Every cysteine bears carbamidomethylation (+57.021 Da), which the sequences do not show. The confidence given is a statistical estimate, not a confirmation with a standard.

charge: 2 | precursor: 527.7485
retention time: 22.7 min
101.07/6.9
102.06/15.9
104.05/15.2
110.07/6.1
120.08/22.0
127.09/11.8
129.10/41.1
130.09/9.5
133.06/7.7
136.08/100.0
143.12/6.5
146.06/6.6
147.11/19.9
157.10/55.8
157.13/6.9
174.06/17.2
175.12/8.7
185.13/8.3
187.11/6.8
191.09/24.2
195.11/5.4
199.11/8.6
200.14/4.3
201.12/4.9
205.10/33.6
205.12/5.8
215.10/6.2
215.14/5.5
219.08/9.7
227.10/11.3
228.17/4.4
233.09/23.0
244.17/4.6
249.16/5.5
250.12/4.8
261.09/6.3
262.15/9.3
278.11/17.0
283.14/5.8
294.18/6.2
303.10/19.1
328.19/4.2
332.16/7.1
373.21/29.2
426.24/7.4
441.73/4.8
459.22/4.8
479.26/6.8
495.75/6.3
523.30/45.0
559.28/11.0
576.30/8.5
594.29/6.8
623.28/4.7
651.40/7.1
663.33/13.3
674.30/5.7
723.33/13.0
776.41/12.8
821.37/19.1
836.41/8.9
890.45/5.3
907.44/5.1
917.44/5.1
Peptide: M[Oxidation]ALEDANFK
Conf.: 0.99
Modifications: oxidation on M1
Elemental formula: C45H71N11O16S
Calculated mass: 1053.4801 Da
Precursor error: +2.2 ppm
Explained intensity: 25%
Cleavages seen: 6 of 8
Precursor neutral mass: 1053.482 Da
Order taken from the database: M1-A2, A6-N7
Peaks accounted for: 147.11: y_1+; 294.18: y_2+; 479.26: y_4+; 594.29: y_5+; 723.33: y_6+; 836.41: y_7+; 219.08: b_2+; 332.16: b_3+; 129.10: y_1-H2O+; 130.09: y_1-NH3+; 191.09: a_2+; 495.75: precursor-CH4SO++; 102.06: immonium E; 104.05: immonium M; 120.08: immonium F

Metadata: Digestion enzyme: trypsin. Acquisition: HCD on Q Exactive HF.